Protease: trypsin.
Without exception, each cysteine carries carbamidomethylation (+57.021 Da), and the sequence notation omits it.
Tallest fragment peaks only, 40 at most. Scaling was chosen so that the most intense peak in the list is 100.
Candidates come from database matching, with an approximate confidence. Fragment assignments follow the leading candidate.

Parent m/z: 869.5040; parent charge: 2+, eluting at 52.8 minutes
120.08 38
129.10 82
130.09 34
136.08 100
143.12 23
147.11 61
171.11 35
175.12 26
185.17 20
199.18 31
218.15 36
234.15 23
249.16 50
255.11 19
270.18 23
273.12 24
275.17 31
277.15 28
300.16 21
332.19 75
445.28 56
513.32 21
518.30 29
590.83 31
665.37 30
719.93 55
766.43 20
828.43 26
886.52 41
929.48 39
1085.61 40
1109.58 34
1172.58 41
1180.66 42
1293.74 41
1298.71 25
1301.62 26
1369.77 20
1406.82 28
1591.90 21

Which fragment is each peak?
- 147.11: y1 +K
- 218.15: y2 +A
- 275.17: y3 +G
- 332.19: y4 +G
- 445.28: y5 +L
- 719.93: y14++
- 171.11: b2 +AV
- 300.16: b3 +E
- 766.43: b7
- 1180.66: b11
- 590.83: b11++
- 1293.74: b12 +I
- 1406.82: b13 +L
- 1591.90: b16 +GGA
- 129.10: y1-H2O
- 130.09: y1-NH3
- 143.12: a2
- 120.08: immonium F

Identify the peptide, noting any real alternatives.
1) AVENPVRPFVAILGGAK: 99%

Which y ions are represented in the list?
y1, y2, y3, y4, y5 and y14.

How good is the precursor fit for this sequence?
Theory gives m/z 869.5041; the error is then -0.2 ppm.

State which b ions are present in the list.
b2, b3, b7, b11, b12, b13 and b16.